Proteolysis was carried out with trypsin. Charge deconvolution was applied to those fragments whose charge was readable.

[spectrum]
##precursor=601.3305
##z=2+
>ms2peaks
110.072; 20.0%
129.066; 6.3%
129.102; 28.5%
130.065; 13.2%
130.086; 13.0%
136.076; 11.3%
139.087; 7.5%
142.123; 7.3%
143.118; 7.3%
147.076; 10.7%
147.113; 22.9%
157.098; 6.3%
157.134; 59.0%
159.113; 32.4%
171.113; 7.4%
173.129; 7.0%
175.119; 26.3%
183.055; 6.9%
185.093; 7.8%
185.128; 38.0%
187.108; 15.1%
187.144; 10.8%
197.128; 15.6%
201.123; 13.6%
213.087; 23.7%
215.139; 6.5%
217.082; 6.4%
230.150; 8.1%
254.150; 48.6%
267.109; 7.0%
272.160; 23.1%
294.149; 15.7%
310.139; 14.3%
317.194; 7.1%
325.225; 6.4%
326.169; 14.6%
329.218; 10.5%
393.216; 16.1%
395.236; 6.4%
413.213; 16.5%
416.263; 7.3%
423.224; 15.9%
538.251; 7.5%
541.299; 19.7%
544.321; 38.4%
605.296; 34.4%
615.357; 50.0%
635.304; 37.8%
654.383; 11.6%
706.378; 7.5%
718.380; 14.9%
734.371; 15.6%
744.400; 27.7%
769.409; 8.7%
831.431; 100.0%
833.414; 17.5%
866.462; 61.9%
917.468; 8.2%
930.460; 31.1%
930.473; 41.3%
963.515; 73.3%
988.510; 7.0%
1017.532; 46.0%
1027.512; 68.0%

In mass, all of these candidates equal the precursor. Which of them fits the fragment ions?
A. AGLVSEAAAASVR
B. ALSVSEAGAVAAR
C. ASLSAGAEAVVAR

B: ALSVSEAGAVAAR.

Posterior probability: 0.99
Annotated peaks:
mz,ion
175.119,y1
317.194,y3
416.263,y4
544.321,y6
615.357,y7
744.400,y8
831.431,y9
1017.532,y11
185.128,b2
272.160,b3
254.150,b3-H2O
157.134,a2